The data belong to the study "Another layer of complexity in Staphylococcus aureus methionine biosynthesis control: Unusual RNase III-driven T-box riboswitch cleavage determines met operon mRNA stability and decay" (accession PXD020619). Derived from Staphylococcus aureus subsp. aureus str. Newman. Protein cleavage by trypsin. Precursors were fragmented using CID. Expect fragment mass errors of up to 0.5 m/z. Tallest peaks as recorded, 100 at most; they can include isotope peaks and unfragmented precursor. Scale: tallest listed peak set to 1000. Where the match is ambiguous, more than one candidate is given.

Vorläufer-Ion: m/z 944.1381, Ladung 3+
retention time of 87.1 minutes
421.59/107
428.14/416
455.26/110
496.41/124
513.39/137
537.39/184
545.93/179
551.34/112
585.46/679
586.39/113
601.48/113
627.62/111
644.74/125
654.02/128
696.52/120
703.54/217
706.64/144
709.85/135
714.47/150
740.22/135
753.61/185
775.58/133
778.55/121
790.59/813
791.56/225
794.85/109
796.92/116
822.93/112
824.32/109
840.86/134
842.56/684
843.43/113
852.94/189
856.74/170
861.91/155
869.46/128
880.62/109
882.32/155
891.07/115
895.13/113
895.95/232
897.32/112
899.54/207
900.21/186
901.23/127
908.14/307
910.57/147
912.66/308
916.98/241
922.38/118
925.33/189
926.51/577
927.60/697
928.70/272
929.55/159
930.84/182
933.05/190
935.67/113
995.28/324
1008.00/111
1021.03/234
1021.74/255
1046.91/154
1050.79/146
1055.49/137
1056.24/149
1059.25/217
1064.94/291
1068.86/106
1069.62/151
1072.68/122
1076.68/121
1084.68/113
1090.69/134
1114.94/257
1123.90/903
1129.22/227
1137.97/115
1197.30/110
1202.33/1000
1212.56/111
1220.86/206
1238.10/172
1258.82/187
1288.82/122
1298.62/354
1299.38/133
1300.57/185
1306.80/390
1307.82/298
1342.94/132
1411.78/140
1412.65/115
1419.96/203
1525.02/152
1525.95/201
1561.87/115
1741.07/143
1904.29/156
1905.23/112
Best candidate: AREIDEQPETELLSEYHSFKPVGR 0.99
Explained intensity: 47%; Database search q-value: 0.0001; Protein: DNA-directed RNA polymerase subunit omega (rpoZ, P66725); Stretches of unproven order: A1-D5, P8-E9, T10-E11, S14-E15, F19-K20, P21-V22, G23-R24
Assigned peaks: 545.93 y9++ | 585.46 b5 or b10++ | 654.02 y11++ | 703.54 y6 | 706.64 b12++ or y18+++ | 714.47 b6 | 790.59 y7 | 791.56 y7 13C | 842.56 b7 | 843.43 b7 13C | 882.32 y15++ | 910.57 y8-NH3 | 927.60 y8 | 928.70 y8 13C | 995.28 y17++ | 1021.03 b17++ | 1059.25 y18++ | 1064.94 b18++ | 1072.68 y9-H2O | 1090.69 y9 | 1123.90 y19++ | 1129.22 b19-H2O++ | 1202.33 b20++ | 1298.62 b11 | 1300.57 b22++ | 1306.80 y11 | 1307.82 y11 13C | 1411.78 b12 | 1412.65 b12 13C | 1419.96 y12 | 1741.07 b15